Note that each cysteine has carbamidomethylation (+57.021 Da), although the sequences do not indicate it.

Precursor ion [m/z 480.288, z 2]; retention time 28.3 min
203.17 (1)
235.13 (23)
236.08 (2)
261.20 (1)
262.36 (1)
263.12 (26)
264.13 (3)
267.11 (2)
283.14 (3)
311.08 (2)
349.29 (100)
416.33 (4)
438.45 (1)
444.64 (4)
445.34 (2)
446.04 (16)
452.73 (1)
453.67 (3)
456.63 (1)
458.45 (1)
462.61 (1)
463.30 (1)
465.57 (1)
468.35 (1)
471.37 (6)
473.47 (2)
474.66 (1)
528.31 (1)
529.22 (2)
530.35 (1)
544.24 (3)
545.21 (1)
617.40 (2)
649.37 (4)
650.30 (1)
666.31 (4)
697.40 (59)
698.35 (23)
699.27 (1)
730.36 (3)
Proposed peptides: {"YVPAIGALR": "90%"}
Mods: none
Elemental formula: C45H74N12O11
Bond coverage: 2 of 8
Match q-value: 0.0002
Source protein: NADH dehydrogenase (B2M23_06195, A0AAC9W1Z3)
Residues: 84-92
Order not fixed by the main ion series: Y1-V2, P3-I5, G6-R9
Peaks accounted for: y4 (416.33) | y7 (697.40) | y7(2+) (349.29) | b2 (263.12) | b5 (544.24) | a2 (235.13) | parent-18(2+) (471.37) | b5 isotope (545.21) | y7 isotope (698.35)

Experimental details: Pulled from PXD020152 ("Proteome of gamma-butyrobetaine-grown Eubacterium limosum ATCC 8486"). Species of origin: Eubacterium limosum. Experimental condition: strain: ATCC 8486; genome: CP019962.1; material: cells; treatment: gamma-butyrobetaine as growth substrate; dose: 50 mM; medium: defined anaerobic low salt medium. Proteins were subjected to digestion with trypsin. Measurements were performed with Orbitrap Fusion as the instrument. Fragment tolerance: 0.5 m/z.